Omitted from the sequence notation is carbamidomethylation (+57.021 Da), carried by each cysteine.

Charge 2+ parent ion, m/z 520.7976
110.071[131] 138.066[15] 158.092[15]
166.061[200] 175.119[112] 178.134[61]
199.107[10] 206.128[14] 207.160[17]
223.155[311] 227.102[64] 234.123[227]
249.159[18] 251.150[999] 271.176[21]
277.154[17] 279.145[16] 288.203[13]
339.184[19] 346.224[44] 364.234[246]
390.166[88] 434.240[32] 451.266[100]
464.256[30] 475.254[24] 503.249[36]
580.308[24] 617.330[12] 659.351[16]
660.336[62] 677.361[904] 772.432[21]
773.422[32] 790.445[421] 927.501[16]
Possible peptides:
#1 LHLPEYLR (confidence 99%)
Mods: none; Precursor error: -0.8 ppm; Matched intensity: 87%
Peak labels:
mz,ion
175.119,y1
288.203,y2
451.266,y3
580.308,y4
677.361,y5
339.184,y5 2+
790.445,y6
927.501,y7
464.256,y7 2+
251.150,b2
364.234,b3
158.092,y1-NH3
271.176,y2-NH3
434.240,y3-NH3
659.351,y5-H2O
660.336,y5-NH3
772.432,y6-H2O
773.422,y6-NH3
346.224,b3-H2O
223.155,a2
199.107,PE-CO internal
227.102,PE internal
249.159,YL-CO internal
277.154,YL internal
390.166,PEY internal
503.249,LPEY internal
110.071,imm. H

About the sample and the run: Experimental condition: run type: standard. How were the ions fragmented? By HCD. Material: synthetic peptides.